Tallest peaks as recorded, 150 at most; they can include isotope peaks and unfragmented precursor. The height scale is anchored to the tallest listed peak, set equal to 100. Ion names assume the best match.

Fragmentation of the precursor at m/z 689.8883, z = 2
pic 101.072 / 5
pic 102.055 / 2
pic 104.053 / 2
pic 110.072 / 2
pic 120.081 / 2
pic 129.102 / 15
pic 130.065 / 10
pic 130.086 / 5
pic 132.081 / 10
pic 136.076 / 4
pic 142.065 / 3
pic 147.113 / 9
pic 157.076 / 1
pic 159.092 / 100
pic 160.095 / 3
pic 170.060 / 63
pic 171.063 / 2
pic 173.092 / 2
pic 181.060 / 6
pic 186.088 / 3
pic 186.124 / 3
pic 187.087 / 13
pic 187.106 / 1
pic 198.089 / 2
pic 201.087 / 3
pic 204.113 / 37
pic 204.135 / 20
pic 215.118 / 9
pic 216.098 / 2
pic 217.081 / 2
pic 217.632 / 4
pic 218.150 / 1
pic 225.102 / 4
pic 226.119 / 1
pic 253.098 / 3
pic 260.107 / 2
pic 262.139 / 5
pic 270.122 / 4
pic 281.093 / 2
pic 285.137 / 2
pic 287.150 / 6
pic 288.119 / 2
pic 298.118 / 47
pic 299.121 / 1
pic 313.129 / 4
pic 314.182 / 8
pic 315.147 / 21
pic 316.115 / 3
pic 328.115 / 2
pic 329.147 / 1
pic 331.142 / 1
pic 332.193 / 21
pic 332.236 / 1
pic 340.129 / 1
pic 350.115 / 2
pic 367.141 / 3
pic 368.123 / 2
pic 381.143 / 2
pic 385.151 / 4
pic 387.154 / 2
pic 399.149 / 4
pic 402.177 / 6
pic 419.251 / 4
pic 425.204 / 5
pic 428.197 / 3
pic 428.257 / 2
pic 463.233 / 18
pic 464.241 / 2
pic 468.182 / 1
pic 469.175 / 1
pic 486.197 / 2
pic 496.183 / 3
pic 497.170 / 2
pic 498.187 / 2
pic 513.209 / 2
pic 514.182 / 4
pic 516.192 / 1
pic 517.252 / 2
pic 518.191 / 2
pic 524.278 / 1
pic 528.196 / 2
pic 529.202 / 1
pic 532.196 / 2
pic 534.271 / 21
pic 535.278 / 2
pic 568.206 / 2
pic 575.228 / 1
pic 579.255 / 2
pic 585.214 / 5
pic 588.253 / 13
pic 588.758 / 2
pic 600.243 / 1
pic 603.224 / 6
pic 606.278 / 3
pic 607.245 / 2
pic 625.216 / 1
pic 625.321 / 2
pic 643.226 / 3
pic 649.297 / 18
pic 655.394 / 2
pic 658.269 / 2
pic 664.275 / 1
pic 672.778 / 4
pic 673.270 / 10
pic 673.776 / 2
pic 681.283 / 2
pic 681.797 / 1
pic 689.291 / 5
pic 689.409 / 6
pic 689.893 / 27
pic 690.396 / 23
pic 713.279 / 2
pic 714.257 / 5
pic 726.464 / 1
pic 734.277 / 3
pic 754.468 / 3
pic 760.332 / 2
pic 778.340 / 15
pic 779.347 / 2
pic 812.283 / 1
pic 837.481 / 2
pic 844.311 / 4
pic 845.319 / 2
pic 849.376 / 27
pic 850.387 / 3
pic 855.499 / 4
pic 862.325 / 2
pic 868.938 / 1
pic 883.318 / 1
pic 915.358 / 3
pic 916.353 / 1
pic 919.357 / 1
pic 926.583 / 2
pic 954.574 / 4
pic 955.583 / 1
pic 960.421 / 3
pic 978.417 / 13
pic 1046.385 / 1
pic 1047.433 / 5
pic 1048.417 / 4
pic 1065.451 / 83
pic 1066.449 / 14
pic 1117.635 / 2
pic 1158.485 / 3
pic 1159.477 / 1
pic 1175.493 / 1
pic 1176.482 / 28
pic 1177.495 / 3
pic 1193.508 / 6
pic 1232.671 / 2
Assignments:
- y1, 147.113
- y2, 262.139
- y3, 425.204
- y4, 524.278
- y5, 625.321
- y7, 837.481
- b6, 655.394
- b7, 754.468
- b8, 855.499
- b8++, 428.257
- b9, 954.574
- b10, 1117.635
- b11, 1232.671
- y1-H2O, 129.102
- y1-NH3, 130.086
- b8-H2O++, 419.251
- a7, 726.464
- a9, 926.583
- parent++, 689.893
- Imm-Q, 101.072
- Imm-Y, 136.076
- parent++ isotope, 690.396
- b9 isotope, 955.583
Top hit: RAVSQIVTVYDK
Chance of being right: 90%
Mods: none
Calculated monoisotopic mass: 1377.7616 Da
Precursor mass error: +0.3 ppm
Protein's organism: Mus musculus
Probably mixed in: WQSEAEDAMQGK (2+, m/z 690.30): y2 204.135, b2 315.147, y3 332.193, b3 402.177, y4 463.233, y5 534.271, y6 649.297, y7 778.340, y8 849.376, y9 978.417, y10 1065.451, y11 1193.508

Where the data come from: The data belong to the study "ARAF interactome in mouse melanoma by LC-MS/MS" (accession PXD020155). The sample is from Mus musculus. Sample conditions: strain: NRAS-mutated mouse melanoma cells; material: cultured melanoma cells; medium: HAM F-12 with 10% fetal bovine serum; extract: anti-ARAF immunoprecipitation, on-bead tryptic digest. The proteins underwent trypsin digestion. Which instrument and fragmentation? Q Exactive HF-X and HCD.